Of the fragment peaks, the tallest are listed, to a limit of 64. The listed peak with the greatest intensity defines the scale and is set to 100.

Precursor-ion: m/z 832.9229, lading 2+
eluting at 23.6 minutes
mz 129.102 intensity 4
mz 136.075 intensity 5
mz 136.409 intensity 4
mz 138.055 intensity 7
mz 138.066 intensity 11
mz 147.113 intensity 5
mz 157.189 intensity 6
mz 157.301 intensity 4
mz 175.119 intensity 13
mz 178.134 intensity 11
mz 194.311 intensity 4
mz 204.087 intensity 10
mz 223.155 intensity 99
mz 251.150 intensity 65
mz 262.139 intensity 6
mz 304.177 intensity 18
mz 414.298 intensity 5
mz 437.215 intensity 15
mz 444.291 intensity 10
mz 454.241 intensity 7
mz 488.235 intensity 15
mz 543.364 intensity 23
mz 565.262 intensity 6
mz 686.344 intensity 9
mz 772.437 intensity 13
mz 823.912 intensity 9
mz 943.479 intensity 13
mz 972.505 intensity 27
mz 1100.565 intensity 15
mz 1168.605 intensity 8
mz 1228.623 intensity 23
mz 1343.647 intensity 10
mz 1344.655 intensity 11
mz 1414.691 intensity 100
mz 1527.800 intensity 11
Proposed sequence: HIADQQAENDVAVVR
ID confidence: 99%
Molecular formula: C69H113N23O25 | Monoisotopic mass: 1663.8278 Da | Error: +2.1 ppm | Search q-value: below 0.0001 | Precursor neutral mass: 1663.831 Da | Residues the ladder does not order: A7-E8, N9-D10, A12-V14
What each peak is: 175.12 = y(1); 223.16 = a(2); 251.15 = b(2); 304.18 = b(3)-H2O; 437.22 = b(4); 444.29 = y(4); 543.36 = y(5); 565.26 = b(5); 772.44 = y(7); 823.91 = precursor-H2O^2; 972.51 = y(9); 1100.57 = y(10); 1228.62 = y(11); 1343.65 = y(12); 1344.66 = y(12) iso1; 1414.69 = y(13); 1527.80 = y(14)

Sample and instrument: Protease: trypsin. Fragmentation by HCD.